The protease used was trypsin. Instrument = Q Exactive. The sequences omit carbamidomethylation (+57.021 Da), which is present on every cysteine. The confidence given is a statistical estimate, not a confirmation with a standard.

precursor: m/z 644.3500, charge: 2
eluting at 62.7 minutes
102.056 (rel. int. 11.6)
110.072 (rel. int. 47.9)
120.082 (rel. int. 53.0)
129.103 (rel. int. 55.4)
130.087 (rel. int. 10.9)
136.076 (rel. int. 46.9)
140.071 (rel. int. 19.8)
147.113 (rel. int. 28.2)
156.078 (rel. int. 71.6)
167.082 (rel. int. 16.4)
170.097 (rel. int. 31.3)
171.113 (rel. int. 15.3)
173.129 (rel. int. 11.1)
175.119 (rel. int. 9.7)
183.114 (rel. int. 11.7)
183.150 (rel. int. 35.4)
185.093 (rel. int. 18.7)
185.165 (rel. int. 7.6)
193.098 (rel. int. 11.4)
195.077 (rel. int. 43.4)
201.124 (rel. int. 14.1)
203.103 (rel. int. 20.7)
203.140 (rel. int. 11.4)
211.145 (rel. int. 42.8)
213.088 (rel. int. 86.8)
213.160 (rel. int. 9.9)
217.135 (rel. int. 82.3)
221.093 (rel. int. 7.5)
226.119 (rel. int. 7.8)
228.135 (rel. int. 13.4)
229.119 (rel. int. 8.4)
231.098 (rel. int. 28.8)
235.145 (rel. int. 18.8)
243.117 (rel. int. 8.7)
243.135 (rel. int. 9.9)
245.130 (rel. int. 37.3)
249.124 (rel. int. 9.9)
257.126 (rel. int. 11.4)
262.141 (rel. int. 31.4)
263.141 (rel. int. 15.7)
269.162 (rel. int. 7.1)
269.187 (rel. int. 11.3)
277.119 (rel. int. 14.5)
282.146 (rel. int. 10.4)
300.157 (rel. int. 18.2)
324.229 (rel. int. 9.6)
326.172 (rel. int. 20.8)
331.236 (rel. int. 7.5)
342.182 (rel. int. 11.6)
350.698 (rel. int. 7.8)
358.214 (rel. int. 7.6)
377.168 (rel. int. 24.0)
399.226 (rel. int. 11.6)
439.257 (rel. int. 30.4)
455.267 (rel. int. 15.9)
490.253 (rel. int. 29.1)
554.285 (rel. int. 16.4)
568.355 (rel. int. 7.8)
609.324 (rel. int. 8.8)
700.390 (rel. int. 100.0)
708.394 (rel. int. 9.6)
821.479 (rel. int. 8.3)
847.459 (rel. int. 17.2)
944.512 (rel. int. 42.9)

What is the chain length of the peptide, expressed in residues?
The peptide has 11 residues.

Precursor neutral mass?
The expression (m/z − 1.00728) × 2 evaluates to 1286.685 Da.

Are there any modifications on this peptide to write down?
No, nothing to report.

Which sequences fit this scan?
ETLPFPIIDDK (prob. 99%)

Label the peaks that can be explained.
[(102.056, "a1"), (120.082, "imm(F)"), (129.103, "y1-H2O"), (130.087, "y1-NH3"), (147.113, "y1"), (203.103, "a2"), (213.088, "b2-H2O"), (231.098, "b2"), (262.141, "y2"), (324.229, "PII internal"), (326.172, "b3-H2O"), (342.182, "y6-NH3^2"), (350.698, "y6^2"), (358.214, "LPF internal"), (377.168, "y3"), (439.257, "PIID internal"), (455.267, "LPFP internal"), (490.253, "y4"), (554.285, "PIIDD internal"), (568.355, "PFPII internal"), (700.390, "y6"), (847.459, "y7"), (944.512, "y8")]

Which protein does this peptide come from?
Peroxiredoxin-6 (PRDX6, F7AXI9), residues 105 to 115; number of other genes with the same peptide: 1.

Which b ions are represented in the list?
b2.